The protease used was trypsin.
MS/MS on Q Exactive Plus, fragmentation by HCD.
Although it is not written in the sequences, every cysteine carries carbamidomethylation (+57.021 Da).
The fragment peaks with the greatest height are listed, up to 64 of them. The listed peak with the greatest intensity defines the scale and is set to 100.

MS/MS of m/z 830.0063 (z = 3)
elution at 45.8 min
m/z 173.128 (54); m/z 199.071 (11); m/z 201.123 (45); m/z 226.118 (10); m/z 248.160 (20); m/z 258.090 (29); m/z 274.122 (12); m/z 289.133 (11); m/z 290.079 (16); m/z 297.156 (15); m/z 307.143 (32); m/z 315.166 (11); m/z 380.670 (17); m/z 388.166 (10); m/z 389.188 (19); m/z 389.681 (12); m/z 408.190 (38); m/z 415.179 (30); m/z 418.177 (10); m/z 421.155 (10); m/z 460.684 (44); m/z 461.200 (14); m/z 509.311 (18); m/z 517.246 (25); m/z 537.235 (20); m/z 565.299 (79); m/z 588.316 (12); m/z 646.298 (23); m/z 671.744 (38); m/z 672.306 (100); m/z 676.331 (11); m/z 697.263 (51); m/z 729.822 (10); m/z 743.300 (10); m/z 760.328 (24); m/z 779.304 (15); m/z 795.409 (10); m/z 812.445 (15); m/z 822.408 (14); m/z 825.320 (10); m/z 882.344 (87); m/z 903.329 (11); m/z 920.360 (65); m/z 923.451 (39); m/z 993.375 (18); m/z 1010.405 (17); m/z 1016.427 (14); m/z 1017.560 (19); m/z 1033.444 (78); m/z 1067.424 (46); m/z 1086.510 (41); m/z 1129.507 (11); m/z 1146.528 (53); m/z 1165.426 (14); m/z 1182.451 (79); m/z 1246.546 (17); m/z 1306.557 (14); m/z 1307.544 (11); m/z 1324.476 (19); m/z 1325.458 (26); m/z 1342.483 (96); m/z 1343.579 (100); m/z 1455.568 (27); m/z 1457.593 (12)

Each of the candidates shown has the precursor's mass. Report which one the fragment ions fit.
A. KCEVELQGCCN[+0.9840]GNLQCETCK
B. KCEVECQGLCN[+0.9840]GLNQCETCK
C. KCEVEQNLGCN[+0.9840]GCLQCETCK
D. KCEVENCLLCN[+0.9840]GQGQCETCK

KCEVENCLLCN[+0.9840]GQGQCETCK, choice D. Matched b and y ion counts: 9 for A, 9 for B, 9 for C and 22 for D.

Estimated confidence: firm
Assignments: 274.122 = int CL; 289.133 = b2; 290.079 = int CE; 307.143 = y2; 380.670 = b6^2; 388.166 = int NCL; 408.190 = y3; 418.177 = b3; 460.684 = b7^2; 517.246 = b4; 537.235 = y4; 671.744 = y11^2; 697.263 = y5; 743.300 = b6-NH3; 760.328 = b6; 825.320 = y6; 882.344 = y7; 903.329 = b7-NH3; 920.360 = b7; 993.375 = y8-NH3; 1010.405 = y8; 1016.427 = b8-NH3; 1033.444 = b8; 1067.424 = y9; 1129.507 = b9-NH3; 1146.528 = b9; 1165.426 = y10-NH3; 1182.451 = y10; 1306.557 = b10; 1324.476 = y11-H2O; 1325.458 = y11-NH3; 1342.483 = y11; 1455.568 = y12